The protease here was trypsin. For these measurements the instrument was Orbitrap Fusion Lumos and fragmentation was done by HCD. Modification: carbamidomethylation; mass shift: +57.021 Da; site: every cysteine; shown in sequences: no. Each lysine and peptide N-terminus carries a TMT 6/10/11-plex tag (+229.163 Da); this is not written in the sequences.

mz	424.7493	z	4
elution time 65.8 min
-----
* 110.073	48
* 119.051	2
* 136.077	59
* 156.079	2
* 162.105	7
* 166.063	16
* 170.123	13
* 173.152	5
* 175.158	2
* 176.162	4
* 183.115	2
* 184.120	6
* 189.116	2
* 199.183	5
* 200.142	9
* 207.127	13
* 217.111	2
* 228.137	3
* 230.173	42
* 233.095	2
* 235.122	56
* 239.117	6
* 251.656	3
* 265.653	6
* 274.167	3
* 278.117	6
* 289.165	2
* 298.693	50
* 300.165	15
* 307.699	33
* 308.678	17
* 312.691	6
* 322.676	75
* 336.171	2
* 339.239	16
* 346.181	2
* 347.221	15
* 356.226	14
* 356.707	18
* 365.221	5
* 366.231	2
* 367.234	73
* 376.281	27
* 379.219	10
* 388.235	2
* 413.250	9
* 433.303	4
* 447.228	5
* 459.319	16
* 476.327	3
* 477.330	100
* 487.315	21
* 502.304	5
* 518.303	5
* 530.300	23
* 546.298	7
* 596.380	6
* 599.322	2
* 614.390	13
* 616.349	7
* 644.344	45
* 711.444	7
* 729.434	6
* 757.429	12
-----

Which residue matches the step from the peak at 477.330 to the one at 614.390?
Taking the difference yields 137.060, in agreement with histidine (H), residue mass 137.059.

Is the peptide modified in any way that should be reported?
No.

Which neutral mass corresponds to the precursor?
Evaluating 4 × (m/z − 1.00728) gives 1694.968 Da.

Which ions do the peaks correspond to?
376.28 (y1) | 477.33 (y2) | 614.39 (y3) | 307.70 (y3²⁺) | 711.44 (y4) | 356.23 (y4²⁺) | 367.23 (b1) | 184.12 (b1²⁺) | 530.30 (b2) | 265.65 (b2²⁺) | 644.34 (b3) | 322.68 (b3²⁺) | 757.43 (b4) | 379.22 (b4²⁺) | 459.32 (y2-H2O) | 596.38 (y3-H2O) | 298.69 (y3-H2O²⁺) | 347.22 (y4-H2O²⁺) | 339.24 (a1) | 502.30 (a2) | 616.35 (a3) | 729.43 (a4) | 200.14 (NL-CO internal) | 207.13 (PH-CO internal) | 228.14 (NL internal) | 235.12 (PH internal) | 239.12 (HT internal) | 278.12 (YN internal) | 336.17 (PHT internal) | 110.07 (imm H) | 136.08 (imm Y) | 230.17 (intact tag)

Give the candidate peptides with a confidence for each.
HYNLIDPHTK
Certainty: 0.99

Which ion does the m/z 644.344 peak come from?
m/z 644.344 corresponds to b3, i.e. the first 3 residues (HYN), charge 1+.

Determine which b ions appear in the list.
b1, b2, b3 and b4.

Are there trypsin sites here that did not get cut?
Missed cleavages: none.

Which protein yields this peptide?
Ribonucleoside-diphosphate reductase (Dhaf_0267, B8G0R6), residues 224 to 233.